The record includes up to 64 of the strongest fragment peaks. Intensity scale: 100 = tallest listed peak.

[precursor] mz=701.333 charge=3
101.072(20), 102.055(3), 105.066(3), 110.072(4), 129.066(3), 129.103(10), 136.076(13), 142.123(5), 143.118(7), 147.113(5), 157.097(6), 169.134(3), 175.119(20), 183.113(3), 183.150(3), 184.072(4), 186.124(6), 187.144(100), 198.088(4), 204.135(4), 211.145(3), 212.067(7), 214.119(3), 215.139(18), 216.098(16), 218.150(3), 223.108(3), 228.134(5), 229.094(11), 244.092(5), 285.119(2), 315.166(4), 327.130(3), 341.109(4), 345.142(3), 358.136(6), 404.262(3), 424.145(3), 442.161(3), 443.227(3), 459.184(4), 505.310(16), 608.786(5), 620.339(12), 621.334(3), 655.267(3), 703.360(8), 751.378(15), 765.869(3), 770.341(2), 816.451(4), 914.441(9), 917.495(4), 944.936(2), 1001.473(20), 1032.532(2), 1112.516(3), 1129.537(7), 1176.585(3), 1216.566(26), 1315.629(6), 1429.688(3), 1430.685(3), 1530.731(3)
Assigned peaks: imm. Q (101.072) | imm. E (102.055) | imm. Y (136.076) | y1 (175.119) | int(NV-CO) (186.124) | a2 (187.144) | int(TN-H2O) (198.088) | int(NV) (214.119) | b2 (215.139) | int(TN) (216.098) | int(LN) (228.134) | int(NN) (229.094) | int(NE) (244.092) | int(TNV) (315.166) | int(NET-H2O) (327.130) | int(NET) (345.142) | int(NNE) (358.136) | y3 (404.262) | b4 (443.227) | int(NNET) (459.184) | y4 (505.310) | y10++ (608.786) | y5 (620.339) | y6 (751.378) | y13++ (765.869) | y7 (914.441) | y8 (1001.473) | y9-NH3 (1112.516) | y9 (1129.537) | y10 (1216.566) | y11 (1315.629) | y12 (1429.688) | y12 M+1 (1430.685) | y13 (1530.731)
Interpretation: TLNNETNVSQSYMDTTKR
Match confidence: 0.99
Other possibilities: nothing close
Mods: none
Bonds covered: 14 of 17
Source protein: ABC transporter, substrate-binding protein, family 5 (L490_4417, A0ABR4RPY4)
Protein positions: 113-130
Residues the ladder does not order: T1-L2, T16-K17

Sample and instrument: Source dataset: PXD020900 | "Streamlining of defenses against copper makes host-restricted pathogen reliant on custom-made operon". Organism(s): Bordetella bronchiseptica. Conditions of this sample: material: cells; medium: Stainer-Scholte medium. Proteins were subjected to digestion with trypsin. The experiment used Q Exactive as its mass spectrometer.